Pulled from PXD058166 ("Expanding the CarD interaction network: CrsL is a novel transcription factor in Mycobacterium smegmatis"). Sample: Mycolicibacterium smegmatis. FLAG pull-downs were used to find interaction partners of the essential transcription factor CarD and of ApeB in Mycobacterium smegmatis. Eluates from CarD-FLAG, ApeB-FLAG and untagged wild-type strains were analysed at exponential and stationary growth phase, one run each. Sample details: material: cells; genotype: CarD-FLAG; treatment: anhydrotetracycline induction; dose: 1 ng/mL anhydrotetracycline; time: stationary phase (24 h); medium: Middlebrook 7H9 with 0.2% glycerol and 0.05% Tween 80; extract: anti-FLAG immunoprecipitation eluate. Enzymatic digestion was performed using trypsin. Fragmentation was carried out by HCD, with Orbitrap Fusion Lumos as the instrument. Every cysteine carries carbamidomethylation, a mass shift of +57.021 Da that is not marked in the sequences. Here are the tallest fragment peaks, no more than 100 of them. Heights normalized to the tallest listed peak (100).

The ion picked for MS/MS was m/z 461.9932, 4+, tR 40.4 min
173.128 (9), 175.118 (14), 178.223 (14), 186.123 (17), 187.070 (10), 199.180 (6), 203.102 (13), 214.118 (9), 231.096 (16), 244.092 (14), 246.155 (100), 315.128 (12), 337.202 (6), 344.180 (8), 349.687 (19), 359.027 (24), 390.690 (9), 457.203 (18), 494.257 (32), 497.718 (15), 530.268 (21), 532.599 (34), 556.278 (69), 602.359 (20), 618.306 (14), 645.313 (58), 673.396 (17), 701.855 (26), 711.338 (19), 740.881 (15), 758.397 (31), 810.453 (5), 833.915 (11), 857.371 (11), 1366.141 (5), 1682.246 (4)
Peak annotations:
  173.128 a2
  175.118 y1
  344.180 int. TEL
  349.687 y5^2
  530.268 y8^2
  645.313 y10^2
  701.855 y11^2
  758.397 y12^2
Putative peptide: VTELITEFVDRHTER
Match confidence: highly likely, 90%
Close rivals: none close
Molecular formula: C80H129N23O27
Share of listed intensity explained: 26%
Backbone bonds with an ion: 6 of 14
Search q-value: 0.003
From protein: Hydrolase, alpha/beta fold family protein, putative (MSMEG_1655, A0QSZ4)
Organism: Mycolicibacterium smegmatis
Precursor neutral mass: 1843.944 Da
Stretches of unproven order: V1-E3, T6-E7, F8-D10, R11-E14